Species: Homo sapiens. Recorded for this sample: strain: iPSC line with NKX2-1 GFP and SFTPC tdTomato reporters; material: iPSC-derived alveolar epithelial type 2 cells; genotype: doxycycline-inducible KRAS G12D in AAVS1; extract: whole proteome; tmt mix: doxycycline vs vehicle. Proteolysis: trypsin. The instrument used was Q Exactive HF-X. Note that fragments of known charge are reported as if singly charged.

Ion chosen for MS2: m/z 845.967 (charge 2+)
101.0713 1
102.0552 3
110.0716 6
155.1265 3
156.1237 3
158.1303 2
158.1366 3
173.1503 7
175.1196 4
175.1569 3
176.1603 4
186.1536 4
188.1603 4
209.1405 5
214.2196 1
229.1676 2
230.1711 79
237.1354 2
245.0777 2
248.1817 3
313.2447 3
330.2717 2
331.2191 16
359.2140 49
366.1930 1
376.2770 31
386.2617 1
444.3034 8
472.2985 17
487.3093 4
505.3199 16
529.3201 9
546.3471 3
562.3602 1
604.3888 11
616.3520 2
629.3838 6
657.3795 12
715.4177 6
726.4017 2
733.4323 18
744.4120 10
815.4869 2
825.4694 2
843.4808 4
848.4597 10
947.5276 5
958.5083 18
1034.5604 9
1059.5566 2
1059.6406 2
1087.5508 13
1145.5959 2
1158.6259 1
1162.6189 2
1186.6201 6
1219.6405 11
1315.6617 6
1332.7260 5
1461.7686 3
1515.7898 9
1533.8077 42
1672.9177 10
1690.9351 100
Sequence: [TMT6plex]-EIGQSVDEVEK[TMT6plex]
Confidence in the match: very high, 99%
Molecular formula: C67[13C]8H125N15[15N]2O26 | Calculated mass: 1689.9191 Da | Explained intensity: 79% | Backbone bonds with an ion: 10 of 10 | Measured neutral mass: 1689.919 Da
Peaks accounted for:
101.07	immonium Q
102.06	immonium E
230.17	tag ion
245.08	DE internal
331.22	a1
359.21	b1
376.28	y1
444.30	a2
472.30	b2
487.31	y2-H2O
505.32	y2
529.32	b3
604.39	y3
629.38	a4
657.38	b4
715.42	y4-H2O
726.40	b5-H2O
733.43	y4
744.41	b5
815.49	a6
825.47	b6-H2O
843.48	b6
848.46	y5
947.53	y6
958.51	b7
1034.56	y7
1059.56	a8
1087.55	b8
1145.60	y8-NH3
1158.63	a9
1162.62	y8
1186.62	b9
1219.64	y9
1315.66	b10
1332.73	y10
1690.94	prec